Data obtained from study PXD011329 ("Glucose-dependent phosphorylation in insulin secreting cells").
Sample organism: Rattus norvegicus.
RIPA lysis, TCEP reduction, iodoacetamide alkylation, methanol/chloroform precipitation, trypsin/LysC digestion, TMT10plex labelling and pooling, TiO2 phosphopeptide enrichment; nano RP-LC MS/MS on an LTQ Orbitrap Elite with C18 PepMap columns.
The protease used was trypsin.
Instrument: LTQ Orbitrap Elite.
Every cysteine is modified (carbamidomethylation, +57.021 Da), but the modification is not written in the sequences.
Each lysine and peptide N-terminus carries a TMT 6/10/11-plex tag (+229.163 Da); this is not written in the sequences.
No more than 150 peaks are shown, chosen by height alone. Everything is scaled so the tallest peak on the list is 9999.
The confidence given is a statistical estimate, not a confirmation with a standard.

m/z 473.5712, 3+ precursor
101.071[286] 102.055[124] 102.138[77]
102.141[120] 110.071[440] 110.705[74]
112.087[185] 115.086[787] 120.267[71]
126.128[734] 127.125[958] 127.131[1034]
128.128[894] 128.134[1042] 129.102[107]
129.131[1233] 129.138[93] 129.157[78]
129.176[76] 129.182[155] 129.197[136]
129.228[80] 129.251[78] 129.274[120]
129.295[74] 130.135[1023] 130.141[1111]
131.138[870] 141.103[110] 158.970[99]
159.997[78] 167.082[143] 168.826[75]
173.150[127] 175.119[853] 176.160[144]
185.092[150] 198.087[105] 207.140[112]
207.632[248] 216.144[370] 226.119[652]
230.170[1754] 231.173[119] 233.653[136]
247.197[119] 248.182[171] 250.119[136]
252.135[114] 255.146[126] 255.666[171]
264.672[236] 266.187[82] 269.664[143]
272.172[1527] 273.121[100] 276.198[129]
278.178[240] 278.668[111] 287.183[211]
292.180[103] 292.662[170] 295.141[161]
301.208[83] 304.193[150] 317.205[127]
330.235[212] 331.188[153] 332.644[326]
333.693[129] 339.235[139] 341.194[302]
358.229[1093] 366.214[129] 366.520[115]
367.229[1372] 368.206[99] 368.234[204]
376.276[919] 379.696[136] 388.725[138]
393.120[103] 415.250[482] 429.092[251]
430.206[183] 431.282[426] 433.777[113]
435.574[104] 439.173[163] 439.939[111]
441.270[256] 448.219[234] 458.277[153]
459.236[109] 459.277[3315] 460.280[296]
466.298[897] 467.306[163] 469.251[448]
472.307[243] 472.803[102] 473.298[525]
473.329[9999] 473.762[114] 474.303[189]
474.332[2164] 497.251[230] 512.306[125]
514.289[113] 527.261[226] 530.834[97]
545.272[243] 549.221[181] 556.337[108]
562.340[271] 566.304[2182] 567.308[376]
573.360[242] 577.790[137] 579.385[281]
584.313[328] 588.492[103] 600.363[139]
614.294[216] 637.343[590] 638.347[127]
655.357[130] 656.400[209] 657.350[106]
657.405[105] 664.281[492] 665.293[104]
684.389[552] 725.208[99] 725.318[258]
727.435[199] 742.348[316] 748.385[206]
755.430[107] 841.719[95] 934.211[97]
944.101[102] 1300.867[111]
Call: QTPQAPQS[+79.9663]PR (99%)
PTMs: phosphorylation on S8
Theoretical neutral mass: 1417.6918 Da
Share of listed intensity explained: 45%
Organism: Rattus norvegicus
Neutral mass: 1417.692 Da
Fragment annotation: 459.277 b2; 566.304 y5-H3PO4; 230.170 cleaved tag; 272.172 y2; 129.131 reporter ion; 130.141 reporter ion; 358.229 b1; 128.134 reporter ion; 127.131 reporter ion; 130.135 reporter ion; 127.125 reporter ion; 128.128 reporter ion; 131.138 reporter ion; 175.119 y1; 126.128 reporter ion; 226.119 internal PQ; 637.343 y6-H3PO4; 684.389 b4; 664.281 y5; 469.251 y4-H3PO4; 431.282 a2; 567.308 y5-H3PO4 13C; 332.644 y5^2; 341.194 y3-H3PO4; 460.280 b2 13C; 101.071 immonium Q; 441.270 b2-H2O; 330.235 a1; 727.435 a5; 112.087 immonium R-NH3; 549.221 y4-H2O; 439.173 y3; 638.347 y6-H3PO4 13C; 255.146 y2-NH3; 231.173 cleaved tag 13C; 755.430 b5; 393.120 internal PQS[+79.9663]; 129.138 reporter ion